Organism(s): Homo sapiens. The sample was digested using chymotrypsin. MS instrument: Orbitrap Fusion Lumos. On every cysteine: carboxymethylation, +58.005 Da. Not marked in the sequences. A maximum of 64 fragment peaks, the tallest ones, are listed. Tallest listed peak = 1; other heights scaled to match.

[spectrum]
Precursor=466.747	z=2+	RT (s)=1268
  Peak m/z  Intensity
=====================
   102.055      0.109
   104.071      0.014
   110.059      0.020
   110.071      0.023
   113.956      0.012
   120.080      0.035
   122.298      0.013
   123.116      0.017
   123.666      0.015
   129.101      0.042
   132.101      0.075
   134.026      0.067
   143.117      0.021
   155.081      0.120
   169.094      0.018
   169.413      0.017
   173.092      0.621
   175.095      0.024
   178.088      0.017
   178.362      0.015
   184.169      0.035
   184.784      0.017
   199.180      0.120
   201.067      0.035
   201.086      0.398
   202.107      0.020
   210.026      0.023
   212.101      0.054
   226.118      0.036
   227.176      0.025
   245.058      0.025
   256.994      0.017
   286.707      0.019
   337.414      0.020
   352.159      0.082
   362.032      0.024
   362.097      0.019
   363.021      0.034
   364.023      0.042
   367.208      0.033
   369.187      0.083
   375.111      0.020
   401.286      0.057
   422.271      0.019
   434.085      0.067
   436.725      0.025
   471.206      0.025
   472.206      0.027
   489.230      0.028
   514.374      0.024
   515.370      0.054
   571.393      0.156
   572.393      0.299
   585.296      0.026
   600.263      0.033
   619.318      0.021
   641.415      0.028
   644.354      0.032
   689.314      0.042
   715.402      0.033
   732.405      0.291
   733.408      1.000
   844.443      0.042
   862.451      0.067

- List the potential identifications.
  AECGLRIL
Chance of being right: 0.99

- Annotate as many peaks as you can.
  E immonium: 102.055
y(1): 132.101
a(2): 173.092
b(2): 201.086
y(2)-H2O: 227.176
b(3): 362.097
y(3): 401.286
y(4): 514.374
y(5): 571.393
y(6): 732.405

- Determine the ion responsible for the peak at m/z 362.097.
  m/z 362.097 is b(3): the first 3 residues (AEC), charge 1+.